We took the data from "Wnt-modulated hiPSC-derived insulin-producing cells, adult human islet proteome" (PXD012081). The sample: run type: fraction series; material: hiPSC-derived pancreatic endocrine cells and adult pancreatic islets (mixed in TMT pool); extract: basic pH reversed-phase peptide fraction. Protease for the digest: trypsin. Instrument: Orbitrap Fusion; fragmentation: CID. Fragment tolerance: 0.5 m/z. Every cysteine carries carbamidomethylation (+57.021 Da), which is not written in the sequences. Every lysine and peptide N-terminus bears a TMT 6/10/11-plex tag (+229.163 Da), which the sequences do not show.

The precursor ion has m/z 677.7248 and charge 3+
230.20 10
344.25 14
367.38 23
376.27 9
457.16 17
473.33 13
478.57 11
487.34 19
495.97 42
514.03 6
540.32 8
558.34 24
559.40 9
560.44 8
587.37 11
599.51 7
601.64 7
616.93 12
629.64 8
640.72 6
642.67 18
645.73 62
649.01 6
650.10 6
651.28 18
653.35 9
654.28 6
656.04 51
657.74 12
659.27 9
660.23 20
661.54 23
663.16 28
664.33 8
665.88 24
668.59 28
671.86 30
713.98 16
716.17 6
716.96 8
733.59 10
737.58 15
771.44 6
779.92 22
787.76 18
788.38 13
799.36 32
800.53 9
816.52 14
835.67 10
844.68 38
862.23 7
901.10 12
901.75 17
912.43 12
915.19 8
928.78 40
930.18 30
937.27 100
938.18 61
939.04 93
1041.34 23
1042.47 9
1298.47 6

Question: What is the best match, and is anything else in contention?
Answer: NLTLQLEQESNKR
Certainty: 0.99

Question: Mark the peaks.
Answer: y4 = 733.59, y4 2+ = 367.38, y5 = 862.23, y6 2+ = 495.97, y8 2+ = 616.93, y10 2+ = 737.58, y11 2+ = 787.76, y12 2+ = 844.68, b1 = 344.25, b2 = 457.16, b3 = 558.34, b5 = 799.36, b6 = 912.43, b9 = 1298.47, b12 2+ = 928.78, b3-H2O = 540.32, b4-H2O = 653.35, b9-H2O 2+ = 640.72, a5 = 771.44, prec-H2O 3+ = 671.86, b3 13C = 559.40, b5 13C = 800.53